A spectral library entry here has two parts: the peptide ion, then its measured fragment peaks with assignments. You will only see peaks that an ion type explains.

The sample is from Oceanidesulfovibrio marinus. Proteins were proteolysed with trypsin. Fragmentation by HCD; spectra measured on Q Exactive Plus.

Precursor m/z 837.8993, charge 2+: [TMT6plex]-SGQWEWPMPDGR
158.092	42	y1-NH3
159.092	51	W immonium
175.119	252	y1
230.170	426	tag ion
232.140	999	y2
317.201	70	b1
427.193	92	y4-NH3
444.219	85	y4
502.281	112	b3
672.311	135	y6
688.367	71	b4
789.410	43	a5
817.403	278	b5
858.392	119	y7
975.487	38	a6
987.436	39	y8
1003.483	159	b6
1231.573	62	b8
1443.654	99	b10
Probability correct: 99%

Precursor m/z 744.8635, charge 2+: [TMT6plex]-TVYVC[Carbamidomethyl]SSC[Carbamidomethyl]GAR
112.087	128	R-NH3 immonium
133.043	136	C(cam) immonium
158.092	175	y1-NH3
175.119	723	y1
229.129	80	y2-NH3
230.170	999	tag ion
286.151	196	y3-NH3
303.177	109	y3
303.222	228	a1
331.217	873	b1
402.291	160	a2
430.286	669	b2
446.180	116	y4-NH3
550.240	81	y5
593.349	485	b3
637.275	141	y6
692.417	364	b4
735.854	538	parent-H2O++
797.304	385	y7
852.449	148	b5
896.372	226	y8
939.483	106	b6
1026.510	112	b7
1059.433	555	y9
1158.505	469	y10
1243.566	72	b9
1314.594	139	b10
Probability correct: 99%

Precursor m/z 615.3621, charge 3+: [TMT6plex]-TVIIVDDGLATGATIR
143.118	61	int. GL-CO
155.081	78	int. AT-H2O
171.112	45	int. GL
173.092	69	int. AT
175.119	236	y1
215.102	121	int. VD
230.170	110	tag ion
231.061	99	int. DD
288.082	190	int. DDG
288.203	43	y2
330.129	137	int. VDD
331.218	52	b1
336.195	55	y7-H2O++
387.149	77	int. VDDG
389.250	73	y3
430.285	215	b2
460.286	93	y4
517.309	532	y5
543.370	752	b3
600.350	64	y6-H2O
618.356	672	y6
656.453	999	b4
671.383	161	y7-H2O
689.393	839	y7
755.521	274	b5
859.498	121	y9
870.550	82	b6
974.524	67	y10
985.576	78	b7
1042.598	524	b8
1071.537	42	y11-H2O
1089.554	85	y11
Probability correct: 99%

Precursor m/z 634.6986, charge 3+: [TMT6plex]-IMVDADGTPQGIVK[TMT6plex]
159.076	34	int. GT
187.071	63	int. DA
198.124	141	int. PQ-CO
226.118	660	int. PQ
230.170	196	tag ion
283.139	346	int. PQG
299.170	38	int. QGI
302.097	58	int. DAD
315.259	59	a1
343.253	150	b1
376.275	644	y1
387.257	44	y5++
396.224	146	int. PQGI
427.270	200	y6-NH3++
435.784	653	y6++
474.294	189	b2
475.343	999	y2
573.362	199	b3
588.427	186	y3
645.449	906	y4
688.389	368	b4
756.481	105	y5-NH3
759.426	130	b5
773.507	161	y5
870.561	269	y6
874.453	278	b6
931.475	275	b7
1004.529	163	a8
1014.512	134	b8-H2O
1032.523	438	b8
Probability correct: 99%

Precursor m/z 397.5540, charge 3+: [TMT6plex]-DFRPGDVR
112.087	67	R-NH3 immonium
120.081	61	F immonium
157.108	12	y1-H2O
158.092	59	y1-NH3
175.119	231	y1
230.170	47	tag ion
257.160	47	y2-NH3
270.108	61	int. PGD
272.147	56	y5++
274.187	999	y2
304.176	44	int. FR
324.686	115	b3++
345.196	577	b1
369.176	12	int. PGDV
401.724	11	b5++
423.731	267	y7++
446.235	29	y4
459.237	484	b6++
464.270	19	a2
492.265	55	b2
526.260	12	y5-NH3
543.287	165	y5
631.339	53	b3-NH3
Probability correct: 99%